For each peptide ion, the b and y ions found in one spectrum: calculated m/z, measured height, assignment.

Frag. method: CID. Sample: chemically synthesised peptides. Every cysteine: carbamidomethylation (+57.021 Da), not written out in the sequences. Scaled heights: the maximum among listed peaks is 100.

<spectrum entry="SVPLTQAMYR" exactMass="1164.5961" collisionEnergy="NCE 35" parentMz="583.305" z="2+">
<moz>338.182 490.255 769.366 979.503</moz>
<intensity>1 100 2 7</intensity>
<annotation>"y2" "y8++" "y6" "y8"</annotation>
</spectrum>

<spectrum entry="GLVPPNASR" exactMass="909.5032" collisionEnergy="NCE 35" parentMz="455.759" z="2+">
<moz>171.113 270.181 321.172 370.706 427.248 447.231 464.287 544.284 641.337 649.367 740.405</moz>
<intensity>3 16 100 18 5 19 1 2 48 4 2</intensity>
<annotation>"b2" "b3" "y6++" "y7++" "y8++" "y4" "b5" "y5" "y6" "b7" "y7"</annotation>
</spectrum>

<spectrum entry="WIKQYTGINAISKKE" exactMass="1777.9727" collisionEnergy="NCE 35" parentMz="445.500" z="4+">
<moz>276.155 300.171 302.687 338.205 354.205 360.197 395.227 404.250 408.559 410.721 428.266 439.232 451.769 480.280 491.282 493.944 530.803 531.638 544.647 552.795 556.324 588.314 604.366 612.335 675.404 676.364 719.388</moz>
<intensity>4 7 4 7 12 5 11 4 7 23 4 5 9 100 34 82 38 62 11 4 5 9 7 11 2 20 2</intensity>
<annotation>"y2" "b2" "y5++" "y6++" "y10+++" "b5++" "y7++" "y3" "y11+++" "b6++" "b3" "b7++" "y8++" "y9++" "y4" "y13+++" "y10++" "y14+++" "b14+++" "b9++" "b4" "b10++" "y5" "y11++" "y6" "y12++" "b5"</annotation>
</spectrum>

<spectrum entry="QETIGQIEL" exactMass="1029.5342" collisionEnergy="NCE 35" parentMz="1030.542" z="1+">
<moz>359.156 374.229 472.240 502.287 529.262 559.309 657.320 672.393 770.404 773.440 899.447</moz>
<intensity>2 8 15 8 10 23 35 38 90 46 100</intensity>
<annotation>"b3" "y3" "b4" "y4" "b5" "y5" "b6" "y6" "b7" "y7" "b8"</annotation>
</spectrum>

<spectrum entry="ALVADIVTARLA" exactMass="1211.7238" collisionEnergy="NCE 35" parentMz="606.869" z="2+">
<moz>185.128 203.139 284.197 355.234 359.240 430.277 470.261 505.803 514.809 531.325 562.345 571.351 583.345 630.393 682.413 743.477 783.461 854.498 858.504 929.541 1010.599 1028.610</moz>
<intensity>2 12 4 3 17 15 8 100 9 22 89 7 22 24 18 5 11 10 7 10 58 4</intensity>
<annotation>"b2" "y2" "b3" "b4" "y3" "y4" "b5" "b10++" "y10++" "y5" "b11++" "y11++" "b6" "y6" "b7" "y7" "b8" "b9" "y8" "y9" "b10" "y10"</annotation>
</spectrum>

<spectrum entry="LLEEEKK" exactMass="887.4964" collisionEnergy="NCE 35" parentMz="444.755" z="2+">
<moz>147.113 227.175 275.208 331.671 356.218 371.703 388.213 404.250 485.261 533.293 614.303 662.336 742.398 775.420</moz>
<intensity>7 23 21 5 4 3 14 6 3 9 14 100 8 12</intensity>
<annotation>"y1" "b2" "y2" "y5++" "b3" "b6++" "y6++" "y3" "b4" "y4" "b5" "y5" "b6" "y6"</annotation>
</spectrum>

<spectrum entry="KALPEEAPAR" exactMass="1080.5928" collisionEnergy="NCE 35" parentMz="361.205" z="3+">
<moz>172.108 175.119 200.139 205.642 207.627 246.156 270.163 272.148 313.223 334.684 343.209 370.203 385.196 410.276 414.246 418.729 441.738 477.256 539.319 543.289 668.361 739.398</moz>
<intensity>31 3 2 1 17 6 28 8 20 45 100 70 7 7 31 1 1 2 17 19 34 9</intensity>
<annotation>"y3++" "y1" "b2" "b4++" "y4++" "y2" "b5++" "y5++" "b3" "b6++" "y3" "b7++" "y7++" "b4" "y4" "b8++" "y8++" "y9++" "b5" "y5" "b6" "b7"</annotation>
</spectrum>